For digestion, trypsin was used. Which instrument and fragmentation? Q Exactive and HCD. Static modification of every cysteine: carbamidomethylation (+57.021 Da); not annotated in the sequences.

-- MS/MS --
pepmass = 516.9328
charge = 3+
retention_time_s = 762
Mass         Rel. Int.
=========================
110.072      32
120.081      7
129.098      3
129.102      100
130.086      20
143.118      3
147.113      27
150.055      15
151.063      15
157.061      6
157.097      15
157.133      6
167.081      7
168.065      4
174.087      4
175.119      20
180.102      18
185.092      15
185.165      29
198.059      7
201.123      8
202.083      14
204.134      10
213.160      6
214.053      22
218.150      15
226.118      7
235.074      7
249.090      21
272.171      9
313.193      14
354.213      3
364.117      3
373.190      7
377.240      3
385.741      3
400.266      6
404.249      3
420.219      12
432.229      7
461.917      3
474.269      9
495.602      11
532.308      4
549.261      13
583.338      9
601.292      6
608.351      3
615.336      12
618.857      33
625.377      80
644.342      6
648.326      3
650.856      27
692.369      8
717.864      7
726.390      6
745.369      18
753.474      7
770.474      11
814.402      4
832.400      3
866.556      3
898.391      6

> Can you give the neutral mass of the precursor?
Mass (neutral) 1547.777 Da, computed as (m/z − 1.00728) × 3.

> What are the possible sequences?
TM[Oxidation]ASM[Oxidation]ELKPQKPR (0.99)

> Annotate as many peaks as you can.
{"y5": 625.377, "y11-CH4SO(2+)": 618.857, "y11(2+)": 650.856, "b2": 249.090, "y1": 175.119, "b2-CH4SO": 185.092, "y5(2+)": 313.193, "y10(2+)": 615.336, "precursor-CH4SO(3+)": 495.602, "y10-CH4SO(2+)": 583.338, "y2": 272.171, "y6": 753.474, "y3": 400.266, "y7": 866.556, "internal-KPQ": 354.213, "internal-SM[Oxidation]E": 364.117, "y5-NH3": 608.351, "y6(2+)": 377.240}